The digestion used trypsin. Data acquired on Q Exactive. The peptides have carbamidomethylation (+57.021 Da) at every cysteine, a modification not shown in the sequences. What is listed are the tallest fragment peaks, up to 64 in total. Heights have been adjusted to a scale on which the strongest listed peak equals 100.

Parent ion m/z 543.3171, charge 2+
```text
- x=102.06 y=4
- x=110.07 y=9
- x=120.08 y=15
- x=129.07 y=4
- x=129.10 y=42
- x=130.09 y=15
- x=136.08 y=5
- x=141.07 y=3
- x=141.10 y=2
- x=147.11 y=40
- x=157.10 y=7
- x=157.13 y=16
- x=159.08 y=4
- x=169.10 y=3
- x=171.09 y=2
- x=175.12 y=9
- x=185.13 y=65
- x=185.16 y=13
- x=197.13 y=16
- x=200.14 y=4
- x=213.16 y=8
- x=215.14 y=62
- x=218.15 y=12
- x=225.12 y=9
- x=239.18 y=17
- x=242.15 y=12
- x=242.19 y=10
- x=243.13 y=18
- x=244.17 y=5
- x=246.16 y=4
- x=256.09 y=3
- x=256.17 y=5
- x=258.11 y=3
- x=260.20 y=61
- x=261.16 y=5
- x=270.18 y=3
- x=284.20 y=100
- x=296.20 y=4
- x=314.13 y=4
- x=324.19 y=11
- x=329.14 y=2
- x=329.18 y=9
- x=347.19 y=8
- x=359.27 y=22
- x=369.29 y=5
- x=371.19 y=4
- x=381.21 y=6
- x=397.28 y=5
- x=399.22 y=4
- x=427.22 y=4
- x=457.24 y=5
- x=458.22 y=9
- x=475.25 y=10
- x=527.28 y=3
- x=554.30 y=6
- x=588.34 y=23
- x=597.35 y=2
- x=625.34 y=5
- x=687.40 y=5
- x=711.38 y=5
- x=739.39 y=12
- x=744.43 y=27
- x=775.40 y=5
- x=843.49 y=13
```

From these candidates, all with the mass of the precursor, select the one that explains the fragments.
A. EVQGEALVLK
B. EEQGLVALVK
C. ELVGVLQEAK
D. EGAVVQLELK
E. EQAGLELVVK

Candidate C: ELVGVLQEAK.

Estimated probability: 0.90
Peaks accounted for: 215.14 (a2), 129.10 (y1-H2O), 147.11 (y1), 744.43 (y7), 588.34 (y5), 243.13 (b2), 130.09 (y1-NH3), 843.49 (y8), 218.15 (y2), 324.19 (b3-H2O), 475.25 (y4), 329.18 (y3-H2O), 225.12 (b2-H2O), 458.22 (y4-NH3), 347.19 (y3), 381.21 (b4-H2O), 256.17 (internal VGV), 457.24 (y4-H2O), 687.40 (y6), 200.14 (y2-H2O), 102.06 (a1), 371.19 (internal LQE), 399.22 (b4), 270.18 (internal LVG), 329.14 (internal QEA)